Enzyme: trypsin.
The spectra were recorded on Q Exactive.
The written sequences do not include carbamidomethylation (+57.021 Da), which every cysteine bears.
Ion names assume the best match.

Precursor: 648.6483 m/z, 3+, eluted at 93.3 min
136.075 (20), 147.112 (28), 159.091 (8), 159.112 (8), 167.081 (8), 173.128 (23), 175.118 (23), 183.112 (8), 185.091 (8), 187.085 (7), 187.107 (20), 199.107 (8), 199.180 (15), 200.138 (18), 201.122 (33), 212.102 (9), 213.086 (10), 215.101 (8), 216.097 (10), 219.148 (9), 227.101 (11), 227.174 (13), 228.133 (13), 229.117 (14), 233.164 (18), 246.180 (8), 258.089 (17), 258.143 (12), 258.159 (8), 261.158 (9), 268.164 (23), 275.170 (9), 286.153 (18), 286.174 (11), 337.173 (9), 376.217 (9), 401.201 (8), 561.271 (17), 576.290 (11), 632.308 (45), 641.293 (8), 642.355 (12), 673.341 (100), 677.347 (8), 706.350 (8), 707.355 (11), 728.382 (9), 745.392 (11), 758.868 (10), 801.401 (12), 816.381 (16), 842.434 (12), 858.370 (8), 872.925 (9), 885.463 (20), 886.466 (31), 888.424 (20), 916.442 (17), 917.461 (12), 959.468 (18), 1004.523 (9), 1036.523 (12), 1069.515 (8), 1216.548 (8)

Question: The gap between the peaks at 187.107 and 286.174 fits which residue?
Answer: For a gap of 99.067, the match is valine (V), with residue mass 99.068.

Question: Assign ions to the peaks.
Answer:
175.118	y1 +R
576.290	y4 +CQL
673.341	y5 +P
337.173	y5^2
801.401	y6 +Q
401.201	y6^2
888.424	y7 +S
959.468	y8 +A
1216.548	y10 +PC
187.107	b2 +VS
286.174	b3 +V
728.382	b7
268.164	b3-H2O
159.112	a2

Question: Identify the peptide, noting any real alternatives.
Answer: VSVVDIDPCASQPCQLR
Certainty: 0.99

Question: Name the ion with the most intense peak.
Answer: At m/z 673.341: y5, corresponding to the last 5 residues (PCQLR), charge 1+.